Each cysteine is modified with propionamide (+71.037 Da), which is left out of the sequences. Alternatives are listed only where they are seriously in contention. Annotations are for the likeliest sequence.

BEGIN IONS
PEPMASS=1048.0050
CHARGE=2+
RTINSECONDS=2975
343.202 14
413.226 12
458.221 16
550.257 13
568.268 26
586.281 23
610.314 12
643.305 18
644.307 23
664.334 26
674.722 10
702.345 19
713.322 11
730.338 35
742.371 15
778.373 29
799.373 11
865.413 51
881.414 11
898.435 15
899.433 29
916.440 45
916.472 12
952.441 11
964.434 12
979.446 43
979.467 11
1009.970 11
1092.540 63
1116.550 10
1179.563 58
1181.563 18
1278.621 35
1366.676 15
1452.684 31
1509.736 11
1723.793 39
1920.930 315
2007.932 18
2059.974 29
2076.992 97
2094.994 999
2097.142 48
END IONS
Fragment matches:
b5	458.221
b6-H2O	568.268
b6	586.281
b7	643.305
y6	664.334
b8-NH3	713.322
b8	730.338
y7	778.373
b9-H2O	799.373
y8	865.413
b10-H2O	898.435
b10	916.440
y19-NH3++	952.441
y9	979.446
y10	1092.540
b12	1116.550
y11	1179.563
y12	1278.621
y14	1452.684
y15	1509.736
y19	1920.930
y20	2007.932
precursor	2094.994
Potential peptides:
1. SSPVSQGSSVSLNSNDSAMLK | high
PTMs: none
Formula: C84H143N25O35S
Intensity explained: 81%
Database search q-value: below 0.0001
Protein: Signal-induced proliferation-associated 1-like protein 1 (SIPA1L1, O43166)
Taxon: Homo sapiens

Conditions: The sample originates from Homo sapiens. Experimental condition: material: cerebral cortex; clinical group: chronic traumatic encephalopathy; extract: sarkosyl-insoluble fraction. Proteolytic enzyme: trypsin. Spectra were acquired on timsTOF Pro.